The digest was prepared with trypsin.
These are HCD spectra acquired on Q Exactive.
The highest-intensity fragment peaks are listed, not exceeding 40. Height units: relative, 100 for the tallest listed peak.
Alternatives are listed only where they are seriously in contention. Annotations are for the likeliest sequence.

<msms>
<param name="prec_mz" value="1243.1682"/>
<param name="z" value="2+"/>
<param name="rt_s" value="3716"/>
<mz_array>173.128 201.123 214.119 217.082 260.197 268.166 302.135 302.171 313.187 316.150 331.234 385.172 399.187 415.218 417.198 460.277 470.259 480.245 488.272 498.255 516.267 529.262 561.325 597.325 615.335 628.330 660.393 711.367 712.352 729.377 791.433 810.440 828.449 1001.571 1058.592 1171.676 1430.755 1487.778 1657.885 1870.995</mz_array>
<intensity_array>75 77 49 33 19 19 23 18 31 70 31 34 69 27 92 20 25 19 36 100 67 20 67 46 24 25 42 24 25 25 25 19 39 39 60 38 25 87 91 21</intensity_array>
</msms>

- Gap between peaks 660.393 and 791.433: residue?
  The spacing of 131.040 matches methionine (M), whose residue mass is 131.040.

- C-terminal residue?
  It is lysine (K).

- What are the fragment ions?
  - 260.20: y2
- 331.23: y3
- 460.28: y4
- 561.33: y5
- 660.39: y6
- 791.43: y7
- 1001.57: y9
- 1058.59: y10
- 1171.68: y11
- 1430.76: y14
- 1487.78: y15
- 1657.89: y17
- 1871.00: y19
- 201.12: b2
- 302.17: b3
- 417.20: b4
- 516.27: b5
- 615.34: b6
- 729.38: b7
- 828.45: b8
- 399.19: b4-H2O
- 498.26: b5-H2O
- 597.33: b6-H2O
- 711.37: b7-H2O
- 712.35: b7-NH3
- 810.44: b8-H2O
- 173.13: a2
- 488.27: a5
- 214.12: int(VN)
- 217.08: int(TD)
- 268.17: int(LGP)
- 302.14: int(TEA)
- 313.19: int(VVN)
- 316.15: int(TDV)
- 415.22: int(TDVV)

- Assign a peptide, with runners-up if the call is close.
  {"SITDVVNVGIGGSDLGPLMVTEALK": "99%"}

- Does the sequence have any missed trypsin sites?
  No, none.

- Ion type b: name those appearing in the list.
  b2, b3, b4, b5, b6, b7 and b8.

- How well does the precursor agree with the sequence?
  m/z (calc) = 1243.1645; error = +2.9 ppm.